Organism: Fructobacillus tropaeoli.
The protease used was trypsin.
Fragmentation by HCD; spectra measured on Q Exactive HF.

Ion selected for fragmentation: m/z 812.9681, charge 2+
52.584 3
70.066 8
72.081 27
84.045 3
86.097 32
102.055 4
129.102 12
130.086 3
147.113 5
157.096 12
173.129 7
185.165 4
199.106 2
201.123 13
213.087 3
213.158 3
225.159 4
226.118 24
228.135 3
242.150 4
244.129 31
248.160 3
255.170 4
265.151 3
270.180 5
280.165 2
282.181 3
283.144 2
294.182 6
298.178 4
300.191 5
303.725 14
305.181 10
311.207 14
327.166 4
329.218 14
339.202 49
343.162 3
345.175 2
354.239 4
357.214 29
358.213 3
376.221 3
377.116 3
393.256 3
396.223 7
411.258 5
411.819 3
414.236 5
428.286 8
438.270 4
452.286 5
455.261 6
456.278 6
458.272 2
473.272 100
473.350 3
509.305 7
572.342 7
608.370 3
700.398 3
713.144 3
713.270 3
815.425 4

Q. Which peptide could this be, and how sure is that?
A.
* GVSLVGLAIDQVPAGTK: 99%

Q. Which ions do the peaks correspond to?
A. 473.27 is y5, 339.20 is b4-H2O, 86.10 is imm(L/I), 244.13 is b3, 357.21 is b4, 72.08 is imm(V), 226.12 is b3-H2O, 329.22 is a4, 201.12 is internal SL, 129.10 is a2, 157.10 is b2, 305.18 is y3, 70.07 is imm(P), 428.29 is a5, 396.22 is internal QVPA, 572.34 is y6, 173.13 is internal SL-CO, 455.26 is y5-H2O, 456.28 is b5, 147.11 is y1, 300.19 is internal VSL, 270.18 is internal LVG, 242.15 is internal GLA, 815.43 is y8, 438.27 is b5-H2O, 327.17 is internal PAGT, 185.17 is internal LV-CO, 130.09 is y1-NH3, 84.05 is imm(Q-NH3), 376.22 is y4, 282.18 is internal VSL-H2O, 700.40 is y7, 358.21 is y4-H2O, 228.14 is internal QV, 343.16 is internal DQV, 213.16 is internal LV, 248.16 is y2

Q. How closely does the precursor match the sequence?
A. Theoretical m/z = 812.9671, thus error = +1.3 ppm.